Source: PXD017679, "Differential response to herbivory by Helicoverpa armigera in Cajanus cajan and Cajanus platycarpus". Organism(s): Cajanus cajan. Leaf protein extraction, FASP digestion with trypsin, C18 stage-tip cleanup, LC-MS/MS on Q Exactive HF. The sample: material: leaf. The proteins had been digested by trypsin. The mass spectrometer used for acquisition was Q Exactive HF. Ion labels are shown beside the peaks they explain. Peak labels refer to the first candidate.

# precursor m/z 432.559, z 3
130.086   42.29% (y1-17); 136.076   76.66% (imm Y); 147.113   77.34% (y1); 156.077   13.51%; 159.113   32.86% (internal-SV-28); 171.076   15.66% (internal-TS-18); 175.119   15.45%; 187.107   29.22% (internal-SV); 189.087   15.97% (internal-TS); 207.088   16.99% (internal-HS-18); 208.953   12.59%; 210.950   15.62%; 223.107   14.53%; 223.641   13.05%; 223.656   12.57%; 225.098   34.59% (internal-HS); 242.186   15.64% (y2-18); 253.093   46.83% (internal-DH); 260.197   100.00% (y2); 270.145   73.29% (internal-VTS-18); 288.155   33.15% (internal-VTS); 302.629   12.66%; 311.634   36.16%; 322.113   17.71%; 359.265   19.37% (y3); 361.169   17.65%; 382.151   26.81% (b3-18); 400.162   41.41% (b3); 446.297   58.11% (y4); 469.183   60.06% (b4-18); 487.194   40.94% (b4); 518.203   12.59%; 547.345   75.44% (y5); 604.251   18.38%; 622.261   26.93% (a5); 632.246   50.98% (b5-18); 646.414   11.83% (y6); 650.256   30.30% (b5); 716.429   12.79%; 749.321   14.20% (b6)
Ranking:
1. FDHSYVTSVLK (near certain, 99%)
Bond coverage: 8 of 10 | Source protein: Amidohydrolase-related domain-containing protein (KK1_027414, A0A151S7E0) | Residues: 96-106 | Protein's organism: Cajanus cajan | Neutral mass: 1294.655 Da | Order not shown by the fragments: F1-H3